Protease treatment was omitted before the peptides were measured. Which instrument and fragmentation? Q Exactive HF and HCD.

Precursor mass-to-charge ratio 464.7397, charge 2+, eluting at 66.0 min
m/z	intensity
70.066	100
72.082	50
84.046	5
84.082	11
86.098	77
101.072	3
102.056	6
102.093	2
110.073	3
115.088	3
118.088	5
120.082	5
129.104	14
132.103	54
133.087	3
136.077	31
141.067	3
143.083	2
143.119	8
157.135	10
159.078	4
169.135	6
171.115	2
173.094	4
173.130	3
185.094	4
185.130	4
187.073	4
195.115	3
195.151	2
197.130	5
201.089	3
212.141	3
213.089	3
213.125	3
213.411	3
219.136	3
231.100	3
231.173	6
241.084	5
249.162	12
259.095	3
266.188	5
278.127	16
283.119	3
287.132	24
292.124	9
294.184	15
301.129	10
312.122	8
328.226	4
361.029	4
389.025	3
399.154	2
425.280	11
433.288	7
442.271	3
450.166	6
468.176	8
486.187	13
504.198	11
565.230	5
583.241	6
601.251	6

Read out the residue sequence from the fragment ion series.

The neutral mass is 927.465 Da for the 2+ precursor at m/z 464.7397.

y ions in order from the C-terminus, measured from water plus a proton (19.018):
y1 132.103: +113.085 = L/I
y2 231.173: +99.070 = V
y3 328.226: +97.053 = P
y4 425.280: +97.054 = P
From the last y ion to the whole peptide (MH+): 503.19 = a stretch that the mass alone does not identify

b ions in order from the N-terminus, measured from a proton (1.007):
b2 259.095: +258.088 = tentatively E + E
b? 504.198: +245.103 = a gap that fits M + N (order open)
b? 601.251: +97.053 = P
Interval from the last b ion to the full peptide (MH+ less H2O): 309.21 = a stretch that the mass alone does not identify

Result: [258.088 Da][245.103 Da]PPVL, incomplete where a mass is shown. Leu and Ile weigh the same, so both are written L.

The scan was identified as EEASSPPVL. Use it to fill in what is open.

EE accounts for the 258.088 gap (calc. 258.085).
ASS accounts for the 245.103 gap (calc. 245.101).
Whole peptide: calculated 927.455 Da, measured 927.465.

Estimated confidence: firm, 99%
Marked peaks:
- immonium P, 70.07
- immonium V, 72.08
- immonium E-H2O, 84.05
- immonium L/I, 86.10
- a1, 102.06
- y1, 132.10
- internal AS-H2O, 141.07
- internal AS, 159.08
- internal PV-CO, 169.14
- internal EA-CO, 173.09
- internal SP, 185.09
- internal PP, 195.12
- internal PV, 197.13
- internal EA, 201.09
- a2, 231.10
- y2, 231.17
- b2-H2O, 241.08
- b2, 259.10
- internal PPV, 294.18
- b3-H2O, 312.12
- y3, 328.23
- b4-H2O, 399.15
- y4, 425.28
- b5-H2O, 486.19
- b5, 504.20
- b6-H2O, 583.24
- b6, 601.25